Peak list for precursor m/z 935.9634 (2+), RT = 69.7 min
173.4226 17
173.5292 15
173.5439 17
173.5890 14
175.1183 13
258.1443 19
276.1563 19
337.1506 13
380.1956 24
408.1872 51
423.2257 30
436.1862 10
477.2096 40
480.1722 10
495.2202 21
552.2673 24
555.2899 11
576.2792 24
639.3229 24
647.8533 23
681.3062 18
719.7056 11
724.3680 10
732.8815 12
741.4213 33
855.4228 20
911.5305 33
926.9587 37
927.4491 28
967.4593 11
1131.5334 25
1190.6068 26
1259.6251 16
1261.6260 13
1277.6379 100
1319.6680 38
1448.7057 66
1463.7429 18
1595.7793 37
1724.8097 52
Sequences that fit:
#1 [Gln->pyro-Glu]-QAGPASVPLRTEEEFEK: 99%
PTMs: cyclisation to pyroglutamate on the N-terminus
Chemical formula: C82H127N21O29
Monoisotopic mass: 1869.9109 Da
Precursor mass error: +0.7 ppm
Matched intensity: 71%
Stretches of unproven order: Q1-P4, P8-E12
Ions assigned: [(258.1443, "y2-H2O"), (276.1563, "y2"), (337.1506, "b4"), (380.1956, "a5"), (408.1872, "b5"), (423.2257, "y3"), (477.2096, "b6-H2O"), (495.2202, "b6"), (552.2673, "y4"), (576.2792, "b7-H2O"), (639.3229, "y10²⁺"), (681.3062, "y5"), (926.9587, "prec-H2O²⁺"), (927.4491, "prec-NH3²⁺"), (1190.6068, "b12"), (1259.6251, "y10-H2O"), (1277.6379, "y10"), (1319.6680, "b13"), (1448.7057, "b14"), (1463.7429, "y12"), (1595.7793, "b15"), (1724.8097, "b16")]

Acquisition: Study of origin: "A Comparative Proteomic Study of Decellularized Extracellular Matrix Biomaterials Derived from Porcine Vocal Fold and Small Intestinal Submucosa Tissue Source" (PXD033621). The sample was sourced from Sus scrofa. The study compares the proteomes of decellularized extracellular matrix (dECM) biomaterials from two porcine tissue sources. Native vocal fold tissue, vocal fold dECM, and a commercial small intestinal submucosa dECM were each analysed in six runs. Digestion was done with trypsin. Note that the instrument was Orbitrap Fusion.